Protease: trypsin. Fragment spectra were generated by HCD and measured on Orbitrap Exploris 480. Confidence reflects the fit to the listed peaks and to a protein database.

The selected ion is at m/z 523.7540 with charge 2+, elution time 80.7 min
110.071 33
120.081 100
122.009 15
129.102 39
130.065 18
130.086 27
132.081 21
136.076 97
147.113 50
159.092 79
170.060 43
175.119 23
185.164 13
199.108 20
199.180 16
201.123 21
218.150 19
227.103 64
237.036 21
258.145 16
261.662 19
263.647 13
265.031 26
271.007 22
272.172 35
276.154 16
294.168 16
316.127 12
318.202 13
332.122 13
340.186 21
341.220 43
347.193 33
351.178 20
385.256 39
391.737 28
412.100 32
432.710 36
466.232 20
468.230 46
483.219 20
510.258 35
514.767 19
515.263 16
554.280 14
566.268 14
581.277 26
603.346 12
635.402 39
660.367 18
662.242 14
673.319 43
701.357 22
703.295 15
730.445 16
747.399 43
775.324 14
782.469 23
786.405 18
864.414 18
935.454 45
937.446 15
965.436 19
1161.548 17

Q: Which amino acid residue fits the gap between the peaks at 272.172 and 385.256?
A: Measured gap 113.084 versus residue mass 113.084: a match to leucine or isoleucine (L/I).

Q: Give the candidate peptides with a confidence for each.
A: DC(+45.99)FLHLPR (prob. 99%)

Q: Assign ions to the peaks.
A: 120.081 immonium F; 635.402 y5; 385.256 y3; 272.172 y2; 110.071 immonium H; 412.100 b3; 391.737 y6^2; 265.031 b2; 782.469 y6; 175.119 y1; 237.036 a2; 466.232 y7^2; 261.662 y4^2; 775.324 b6; 662.242 b5; 318.202 y5^2

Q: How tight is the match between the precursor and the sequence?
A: Taking 523.7491 as the calculated m/z, the error equals +9.3 ppm.